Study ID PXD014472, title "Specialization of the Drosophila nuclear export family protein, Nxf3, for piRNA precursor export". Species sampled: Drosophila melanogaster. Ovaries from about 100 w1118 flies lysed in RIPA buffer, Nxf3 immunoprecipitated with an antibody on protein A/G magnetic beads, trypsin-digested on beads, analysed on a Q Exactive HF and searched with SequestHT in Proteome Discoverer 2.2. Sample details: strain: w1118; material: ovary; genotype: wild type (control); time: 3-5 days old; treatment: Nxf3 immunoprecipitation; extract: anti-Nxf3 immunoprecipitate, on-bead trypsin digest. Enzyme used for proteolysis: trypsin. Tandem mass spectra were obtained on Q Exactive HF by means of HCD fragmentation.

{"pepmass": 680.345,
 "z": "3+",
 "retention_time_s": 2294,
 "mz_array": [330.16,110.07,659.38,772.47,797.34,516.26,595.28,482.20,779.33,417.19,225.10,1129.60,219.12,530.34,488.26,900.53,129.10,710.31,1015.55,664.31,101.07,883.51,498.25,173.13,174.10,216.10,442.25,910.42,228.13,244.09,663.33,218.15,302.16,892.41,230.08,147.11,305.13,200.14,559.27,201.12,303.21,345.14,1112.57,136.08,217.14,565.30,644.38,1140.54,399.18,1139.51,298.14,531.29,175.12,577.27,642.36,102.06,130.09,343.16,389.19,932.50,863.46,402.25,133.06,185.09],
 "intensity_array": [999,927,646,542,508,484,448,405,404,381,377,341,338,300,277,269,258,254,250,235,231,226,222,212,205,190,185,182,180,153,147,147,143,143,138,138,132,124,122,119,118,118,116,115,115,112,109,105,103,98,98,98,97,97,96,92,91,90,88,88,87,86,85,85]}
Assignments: immonium Q (101.07) | immonium E (102.06) | immonium H (110.07) | y1-H2O (129.10) | y1-NH3 (130.09) | y1 (147.11) | internal SI-CO (173.13) | y3-NH3^2+ (200.14) | internal SI (201.12) | internal SQ (216.10) | b2 (225.10) | internal IN (228.13) | internal ND (230.08) | internal DQ (244.09) | b5^2+ (298.14) | y2 (303.21) | internal IND (343.16) | internal SQE (345.14) | b7^2+ (399.18) | y7-NH3^2+ (442.25) | b4 (482.20) | y4 (530.34) | y9^2+ (565.30) | b5-H2O (577.27) | b5 (595.28) | y5-NH3 (642.36) | y5 (659.38) | b6 (710.31) | y6 (772.47) | b7-H2O (779.33) | b7 (797.34) | y7-NH3 (883.51) | b8-H2O (892.41) | y7 (900.53) | b8 (910.42) | y8 (1015.55) | y9-NH3 (1112.57) | y9 (1129.60) | b10 (1139.51)
Call: HSQELN(+0.98)SINDQLENLRK
P(correct): 0.98
Molecular formula: C84H139N27O32 | Monoisotopic mass: 2038.0079 Da | Intensity explained: 65% | Bond coverage: 13 of 16 | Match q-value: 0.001 | Neutral mass: 2038.013 Da